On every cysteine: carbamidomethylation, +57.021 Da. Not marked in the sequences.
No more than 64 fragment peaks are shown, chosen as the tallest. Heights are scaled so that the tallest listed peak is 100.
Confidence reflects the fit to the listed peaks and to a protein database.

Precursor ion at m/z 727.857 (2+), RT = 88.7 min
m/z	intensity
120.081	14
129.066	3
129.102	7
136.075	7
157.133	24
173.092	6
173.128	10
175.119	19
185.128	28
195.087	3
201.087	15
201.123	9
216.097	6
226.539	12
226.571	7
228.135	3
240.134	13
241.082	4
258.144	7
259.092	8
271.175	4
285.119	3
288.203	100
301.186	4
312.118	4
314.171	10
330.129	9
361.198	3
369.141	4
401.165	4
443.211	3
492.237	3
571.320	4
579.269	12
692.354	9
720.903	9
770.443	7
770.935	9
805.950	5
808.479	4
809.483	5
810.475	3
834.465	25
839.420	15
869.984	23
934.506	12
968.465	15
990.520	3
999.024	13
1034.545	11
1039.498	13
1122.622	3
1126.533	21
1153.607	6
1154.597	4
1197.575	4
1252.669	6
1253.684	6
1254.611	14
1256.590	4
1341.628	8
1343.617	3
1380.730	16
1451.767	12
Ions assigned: Imm-F = 120.081, a(2) = 173.128, y(1) = 175.119, b(2) = 201.123, internal SGA = 216.097, b(3)-H2O = 240.134, b(3) = 258.144, y(2) = 361.198, y(3) = 492.237, y(4) = 579.269, y(5) = 692.354, y(6) = 839.420, y(7) = 968.465, y(8) = 1039.498, y(9) = 1126.533, y(10) = 1197.575, y(12) = 1341.628
Peptide call: LSGASAEFLSMWR [secure]
Calculated monoisotopic mass: 1453.7024 Da
Matched intensity: 27%
Protein match: Cellobiose phosphorylase (Ferpe_0439, H9UAN6)
Neutral mass: 1453.699 Da
Order not fixed by the main ion series: none

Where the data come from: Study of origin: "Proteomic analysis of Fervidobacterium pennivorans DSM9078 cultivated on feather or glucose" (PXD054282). The biological material was derived from Fervidobacterium pennivorans DSM 9078. The sample: strain: DSM 9078; genome: CP003260. The digest was prepared with trypsin. The instrument in this experiment was Orbitrap Exploris 480.